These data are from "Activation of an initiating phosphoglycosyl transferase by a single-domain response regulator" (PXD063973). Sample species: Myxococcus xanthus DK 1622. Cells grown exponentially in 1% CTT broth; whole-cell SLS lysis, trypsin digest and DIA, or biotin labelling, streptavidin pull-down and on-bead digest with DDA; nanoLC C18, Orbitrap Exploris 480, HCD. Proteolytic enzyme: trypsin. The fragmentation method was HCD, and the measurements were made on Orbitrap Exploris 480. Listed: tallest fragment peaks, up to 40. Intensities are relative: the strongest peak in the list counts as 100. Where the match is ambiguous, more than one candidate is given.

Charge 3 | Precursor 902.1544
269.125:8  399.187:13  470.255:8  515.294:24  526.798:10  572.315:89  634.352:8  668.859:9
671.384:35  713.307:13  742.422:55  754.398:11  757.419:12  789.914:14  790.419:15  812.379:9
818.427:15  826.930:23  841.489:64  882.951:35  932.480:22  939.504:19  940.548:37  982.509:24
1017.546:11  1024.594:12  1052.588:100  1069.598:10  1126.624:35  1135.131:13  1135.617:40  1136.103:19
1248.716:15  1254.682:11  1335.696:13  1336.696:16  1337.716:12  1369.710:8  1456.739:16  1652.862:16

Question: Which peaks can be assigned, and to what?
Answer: y5 515.294, y6 +G 572.315, y7 +V 671.384, y8 +A 742.422, y9 +V 841.489, y11 +EV 1069.598, y12 +G 1126.624, y14 +GA 1254.682, y15 +D 1369.710, y16 +S 1456.739, y18 +PV 1652.862, y18^2+ 826.930, b9 939.504, b9^2+ 470.255, b10 +I 1052.588, b10^2+ 526.798, b12 +PV 1248.716, b15^2+ +SDG 754.398, b16^2+ +A 789.914, b17^2+ +G 818.427, b18^2+ +E 882.951, b19^2+ +V 932.480, a10 1024.594, internal PVSD 399.187, b16^2+ M+1 790.419

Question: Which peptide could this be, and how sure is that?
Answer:
  YPGPRPASLIPVSDGAGEVVAVGPGVSR: confident, 99%

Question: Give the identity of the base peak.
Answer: Peak at m/z 1052.588, assigned b10: the first 10 residues (YPGPRPASLI), charge 1+.